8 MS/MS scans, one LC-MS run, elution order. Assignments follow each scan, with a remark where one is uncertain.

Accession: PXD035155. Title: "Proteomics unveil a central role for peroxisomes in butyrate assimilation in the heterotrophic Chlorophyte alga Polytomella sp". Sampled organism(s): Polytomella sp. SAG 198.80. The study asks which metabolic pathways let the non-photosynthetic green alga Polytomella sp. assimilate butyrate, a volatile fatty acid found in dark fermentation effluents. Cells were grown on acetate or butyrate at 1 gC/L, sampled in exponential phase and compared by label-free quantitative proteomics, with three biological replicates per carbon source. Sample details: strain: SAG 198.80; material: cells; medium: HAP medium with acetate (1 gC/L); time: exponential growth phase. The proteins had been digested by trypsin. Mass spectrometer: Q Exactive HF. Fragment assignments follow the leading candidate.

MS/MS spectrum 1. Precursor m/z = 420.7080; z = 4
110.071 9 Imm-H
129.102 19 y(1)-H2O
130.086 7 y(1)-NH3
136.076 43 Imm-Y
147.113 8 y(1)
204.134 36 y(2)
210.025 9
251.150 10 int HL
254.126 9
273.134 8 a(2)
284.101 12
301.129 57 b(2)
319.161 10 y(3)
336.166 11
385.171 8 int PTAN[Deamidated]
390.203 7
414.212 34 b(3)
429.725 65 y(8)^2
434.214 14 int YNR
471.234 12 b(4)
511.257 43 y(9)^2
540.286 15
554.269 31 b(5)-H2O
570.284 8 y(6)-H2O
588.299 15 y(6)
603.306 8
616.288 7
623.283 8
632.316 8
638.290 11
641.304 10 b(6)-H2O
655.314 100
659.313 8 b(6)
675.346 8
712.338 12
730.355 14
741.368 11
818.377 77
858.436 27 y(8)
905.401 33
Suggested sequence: YHLGTSYNRPTAN[Deamidated]GK
Confidence: 0.99

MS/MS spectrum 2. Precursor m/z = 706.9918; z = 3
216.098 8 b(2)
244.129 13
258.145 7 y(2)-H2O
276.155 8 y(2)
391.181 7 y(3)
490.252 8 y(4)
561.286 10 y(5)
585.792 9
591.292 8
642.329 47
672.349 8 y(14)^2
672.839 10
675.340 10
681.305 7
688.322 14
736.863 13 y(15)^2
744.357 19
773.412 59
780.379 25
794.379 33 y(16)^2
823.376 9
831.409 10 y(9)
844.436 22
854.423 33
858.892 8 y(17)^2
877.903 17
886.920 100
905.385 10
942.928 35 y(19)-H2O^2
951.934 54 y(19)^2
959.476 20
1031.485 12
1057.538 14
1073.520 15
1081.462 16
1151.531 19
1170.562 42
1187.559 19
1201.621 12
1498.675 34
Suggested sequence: SQEGEDEGERGLGGGVAVDEK via the M+1 peak
Confidence: 0.99

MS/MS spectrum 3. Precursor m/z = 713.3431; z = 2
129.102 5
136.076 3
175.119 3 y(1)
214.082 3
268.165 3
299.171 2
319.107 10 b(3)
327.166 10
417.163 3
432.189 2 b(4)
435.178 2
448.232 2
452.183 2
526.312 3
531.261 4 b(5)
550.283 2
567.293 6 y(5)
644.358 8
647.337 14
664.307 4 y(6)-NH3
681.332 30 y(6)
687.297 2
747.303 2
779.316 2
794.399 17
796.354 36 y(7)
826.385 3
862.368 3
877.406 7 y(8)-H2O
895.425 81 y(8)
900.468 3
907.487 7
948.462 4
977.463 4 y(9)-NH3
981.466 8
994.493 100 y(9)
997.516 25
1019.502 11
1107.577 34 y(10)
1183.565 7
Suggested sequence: SGC[Propionamide]IVVDNSSAFR
Confidence: 0.75

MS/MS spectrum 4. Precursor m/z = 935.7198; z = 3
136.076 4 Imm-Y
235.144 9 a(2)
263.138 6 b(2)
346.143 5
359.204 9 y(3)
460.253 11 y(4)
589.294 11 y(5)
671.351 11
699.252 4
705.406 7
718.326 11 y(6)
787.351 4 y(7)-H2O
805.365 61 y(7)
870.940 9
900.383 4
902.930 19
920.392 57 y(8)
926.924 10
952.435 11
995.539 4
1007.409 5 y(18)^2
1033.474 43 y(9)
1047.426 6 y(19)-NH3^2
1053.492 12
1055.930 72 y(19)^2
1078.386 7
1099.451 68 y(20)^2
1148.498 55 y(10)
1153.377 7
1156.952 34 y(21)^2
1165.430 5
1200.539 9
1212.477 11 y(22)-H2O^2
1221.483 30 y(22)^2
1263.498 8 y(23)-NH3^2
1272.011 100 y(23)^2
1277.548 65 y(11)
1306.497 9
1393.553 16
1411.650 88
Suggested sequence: VYTEDSPGDEEGNIEDLDSEETPSR with a sodium ion in place of a proton (+21.982 Da); the site is not settled
Confidence: 0.90

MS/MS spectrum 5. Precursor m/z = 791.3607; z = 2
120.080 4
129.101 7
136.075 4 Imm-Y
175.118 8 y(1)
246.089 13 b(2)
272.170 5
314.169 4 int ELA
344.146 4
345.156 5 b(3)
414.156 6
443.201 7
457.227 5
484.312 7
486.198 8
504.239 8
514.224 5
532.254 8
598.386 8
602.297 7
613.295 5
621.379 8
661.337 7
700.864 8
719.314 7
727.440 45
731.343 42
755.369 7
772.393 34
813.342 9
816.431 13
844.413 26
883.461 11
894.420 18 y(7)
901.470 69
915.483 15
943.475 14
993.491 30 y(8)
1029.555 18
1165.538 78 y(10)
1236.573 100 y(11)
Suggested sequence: MNVAGDVNYEELAR via the M+1 peak
Confidence: 0.85

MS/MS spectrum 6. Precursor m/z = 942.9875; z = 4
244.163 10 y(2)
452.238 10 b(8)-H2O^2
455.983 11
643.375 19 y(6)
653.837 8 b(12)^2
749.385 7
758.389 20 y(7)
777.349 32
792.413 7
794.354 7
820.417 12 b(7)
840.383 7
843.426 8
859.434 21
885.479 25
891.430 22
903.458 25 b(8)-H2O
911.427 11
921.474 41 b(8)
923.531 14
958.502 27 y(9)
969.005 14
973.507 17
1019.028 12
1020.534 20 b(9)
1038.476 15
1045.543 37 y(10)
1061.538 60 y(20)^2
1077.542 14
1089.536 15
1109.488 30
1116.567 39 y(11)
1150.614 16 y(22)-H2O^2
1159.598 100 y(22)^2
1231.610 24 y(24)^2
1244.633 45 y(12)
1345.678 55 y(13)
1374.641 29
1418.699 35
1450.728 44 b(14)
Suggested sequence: ATFKPQFTVSQAGSPVSVSDFKLTQASSIDTANLPK via the M+1 peak
Confidence: 0.90

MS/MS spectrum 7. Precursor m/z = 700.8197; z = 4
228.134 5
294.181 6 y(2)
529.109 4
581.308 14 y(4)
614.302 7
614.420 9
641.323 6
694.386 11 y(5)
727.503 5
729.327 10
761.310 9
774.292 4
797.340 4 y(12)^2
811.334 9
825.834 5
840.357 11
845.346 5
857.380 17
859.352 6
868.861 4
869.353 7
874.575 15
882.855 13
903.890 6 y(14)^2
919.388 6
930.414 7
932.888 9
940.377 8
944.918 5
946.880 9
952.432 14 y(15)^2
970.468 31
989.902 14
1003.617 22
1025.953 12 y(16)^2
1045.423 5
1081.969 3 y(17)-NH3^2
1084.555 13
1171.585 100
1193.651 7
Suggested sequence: VDGSVYEFPVNQTFNENQITWFK, carrying a calcium ion in place of two protons (+37.947 Da) at an undetermined site
Confidence: 0.40

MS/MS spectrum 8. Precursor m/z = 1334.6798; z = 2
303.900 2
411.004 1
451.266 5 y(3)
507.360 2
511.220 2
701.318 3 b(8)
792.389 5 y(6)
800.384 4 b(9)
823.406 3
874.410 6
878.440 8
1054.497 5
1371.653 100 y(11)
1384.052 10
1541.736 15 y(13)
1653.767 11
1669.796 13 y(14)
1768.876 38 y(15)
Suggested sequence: NGGSSGLQVVVQGIPFSFTPEDLYR via the M+1 peak
Confidence: 0.90